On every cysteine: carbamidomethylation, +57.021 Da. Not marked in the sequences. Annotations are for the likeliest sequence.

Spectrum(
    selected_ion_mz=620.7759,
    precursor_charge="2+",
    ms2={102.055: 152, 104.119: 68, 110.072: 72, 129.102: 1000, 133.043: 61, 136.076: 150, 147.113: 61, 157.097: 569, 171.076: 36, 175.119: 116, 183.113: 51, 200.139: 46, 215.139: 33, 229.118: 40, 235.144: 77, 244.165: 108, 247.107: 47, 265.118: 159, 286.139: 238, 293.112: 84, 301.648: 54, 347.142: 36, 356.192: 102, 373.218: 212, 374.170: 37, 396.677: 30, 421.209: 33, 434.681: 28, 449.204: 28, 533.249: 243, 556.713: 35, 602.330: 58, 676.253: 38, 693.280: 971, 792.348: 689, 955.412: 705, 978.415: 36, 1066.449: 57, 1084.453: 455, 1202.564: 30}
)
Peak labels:
ion	m/z
immonium E	102.055
a2	129.102
immonium C(cam)	133.043
immonium Y	136.076
b2	157.097
y1	175.119
int VE	229.118
int EY-28	265.118
b3	286.139
int EY	293.112
y5^2	347.142
y3-17	356.192
y3	373.218
y6^2	396.677
a4	421.209
b4	449.204
y4	533.249
y5-17	676.253
y5	693.280
y6	792.348
y7	955.412
y8	1084.453
ID: GVEYVCCPTR 0.99
Monoisotopic mass: 1239.5376 Da
Error: -0.3 ppm
Matched intensity: 87%
Precursor neutral mass: 1239.537 Da

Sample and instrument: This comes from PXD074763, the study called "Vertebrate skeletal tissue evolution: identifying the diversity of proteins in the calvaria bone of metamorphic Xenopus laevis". Derived from Xenopus laevis. Sample conditions: material: calvaria bone (frontoparietal); time: stage NF60 (metamorphic tadpole). Digestion of the proteins employed trypsin. What were the spectra measured on? Q Exactive HF-X. The software merged each recognised isotope cluster into one peak at charge 1.